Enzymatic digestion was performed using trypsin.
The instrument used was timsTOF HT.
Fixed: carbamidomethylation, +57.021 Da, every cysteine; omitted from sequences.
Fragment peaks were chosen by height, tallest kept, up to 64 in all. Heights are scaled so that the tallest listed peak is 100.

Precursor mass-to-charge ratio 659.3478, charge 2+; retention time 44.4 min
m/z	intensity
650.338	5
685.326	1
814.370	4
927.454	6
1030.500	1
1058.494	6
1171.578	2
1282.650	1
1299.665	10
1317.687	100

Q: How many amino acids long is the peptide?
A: The peptide is 11 residues long.

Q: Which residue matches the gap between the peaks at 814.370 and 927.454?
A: The interval measures 113.084 and matches leucine or isoleucine (L/I), residue mass 113.084.

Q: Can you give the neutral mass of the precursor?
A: The calculation (m/z − 1.00728) × 2 returns 1316.681 Da.

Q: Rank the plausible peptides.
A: QVGREDELMIK (confident)

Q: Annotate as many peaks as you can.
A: p (1317.687), b_8 (927.454), b_9 (1058.494), p-H2O^2 (650.338), b_7 (814.370), b_10 (1171.578), b_6 (685.326), a_9 (1030.500)